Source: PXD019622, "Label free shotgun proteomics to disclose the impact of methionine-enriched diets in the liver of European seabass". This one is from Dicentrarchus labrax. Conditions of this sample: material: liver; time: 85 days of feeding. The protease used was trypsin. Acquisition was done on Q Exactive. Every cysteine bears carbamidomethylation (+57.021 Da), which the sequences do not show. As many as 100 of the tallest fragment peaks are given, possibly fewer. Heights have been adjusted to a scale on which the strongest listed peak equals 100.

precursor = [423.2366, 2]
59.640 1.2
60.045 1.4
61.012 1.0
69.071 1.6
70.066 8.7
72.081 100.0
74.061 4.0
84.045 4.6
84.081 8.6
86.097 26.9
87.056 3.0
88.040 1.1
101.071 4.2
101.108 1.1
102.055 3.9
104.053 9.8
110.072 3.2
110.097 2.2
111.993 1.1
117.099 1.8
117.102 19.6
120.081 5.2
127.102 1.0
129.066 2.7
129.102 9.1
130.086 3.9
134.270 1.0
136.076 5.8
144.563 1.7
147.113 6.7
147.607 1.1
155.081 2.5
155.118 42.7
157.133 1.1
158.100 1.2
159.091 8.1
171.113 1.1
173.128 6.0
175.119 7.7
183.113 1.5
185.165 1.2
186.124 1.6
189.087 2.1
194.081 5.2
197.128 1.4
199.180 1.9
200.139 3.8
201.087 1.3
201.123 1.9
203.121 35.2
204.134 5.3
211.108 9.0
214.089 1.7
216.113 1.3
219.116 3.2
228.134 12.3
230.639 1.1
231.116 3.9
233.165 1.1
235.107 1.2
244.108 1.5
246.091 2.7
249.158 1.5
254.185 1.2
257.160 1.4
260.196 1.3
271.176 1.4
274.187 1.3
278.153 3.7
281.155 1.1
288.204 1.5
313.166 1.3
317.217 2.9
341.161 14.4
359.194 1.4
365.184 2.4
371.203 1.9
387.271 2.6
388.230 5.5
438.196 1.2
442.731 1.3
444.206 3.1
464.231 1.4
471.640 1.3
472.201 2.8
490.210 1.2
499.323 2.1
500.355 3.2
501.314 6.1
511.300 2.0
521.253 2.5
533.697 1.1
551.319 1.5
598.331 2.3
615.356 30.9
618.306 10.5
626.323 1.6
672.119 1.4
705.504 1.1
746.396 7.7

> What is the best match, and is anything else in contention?
* VMNINVR	firm

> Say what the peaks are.
imm. V = 72.081 | imm. L/I = 86.097 | imm. N = 87.056 | imm. M = 104.053 | y1 = 175.119 | int(NI-CO) = 200.139 | a2 = 203.121 | int(NI) = 228.134 | b2 = 231.116 | int(MN) = 246.091 | y2-NH3 = 257.160 | y2 = 274.187 | y3-NH3 = 371.203 | y3 = 388.230 | y4 = 501.314 | y5-NH3 = 598.331 | y5 = 615.356 | y6 = 746.396

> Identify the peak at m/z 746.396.
That's y6 at m/z 746.396, in other words the last 6 residues (MNINVR), charge 1+.

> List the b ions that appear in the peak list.
b2.